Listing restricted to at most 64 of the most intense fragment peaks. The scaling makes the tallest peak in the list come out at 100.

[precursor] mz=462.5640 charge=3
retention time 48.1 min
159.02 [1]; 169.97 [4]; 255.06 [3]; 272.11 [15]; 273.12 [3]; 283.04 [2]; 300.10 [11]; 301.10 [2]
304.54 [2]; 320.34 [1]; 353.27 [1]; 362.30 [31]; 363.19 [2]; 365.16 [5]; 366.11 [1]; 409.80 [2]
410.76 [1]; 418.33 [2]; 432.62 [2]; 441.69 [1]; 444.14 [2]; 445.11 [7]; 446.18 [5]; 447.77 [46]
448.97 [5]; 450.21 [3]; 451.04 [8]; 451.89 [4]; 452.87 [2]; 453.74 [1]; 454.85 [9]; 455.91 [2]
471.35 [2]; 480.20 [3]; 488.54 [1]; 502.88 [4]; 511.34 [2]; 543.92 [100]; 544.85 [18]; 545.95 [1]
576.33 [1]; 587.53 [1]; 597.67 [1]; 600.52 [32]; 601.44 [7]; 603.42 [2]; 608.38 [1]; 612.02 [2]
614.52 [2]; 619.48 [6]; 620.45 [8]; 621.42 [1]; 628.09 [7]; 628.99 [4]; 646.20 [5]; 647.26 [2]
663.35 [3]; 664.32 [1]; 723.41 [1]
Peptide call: WIYAEDKDAFK
Confidence in the match: 0.99
Modified residues: none | Chemical formula: C66H92N14O19 | Error: +2.8 ppm | Share of listed intensity explained: 52% | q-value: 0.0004 | Observed mass: 1384.670 Da
Interpreted peaks:
365.16  y3
480.20  y4
362.30  y6++
543.92  y9++
600.52  y10++
300.10  b2
663.35  b5
620.45  b10++
272.11  a2
366.11  y3 iso1
664.32  b5 iso1

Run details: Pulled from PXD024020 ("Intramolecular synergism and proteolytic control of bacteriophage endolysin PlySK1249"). Species in the dataset: Streptococcus agalactiae FSL S3-026 and Streptococcus dysgalactiae subsp. equisimilis SK1249. Digestion of the proteins employed trypsin. Fragment tolerance: 0.5 m/z.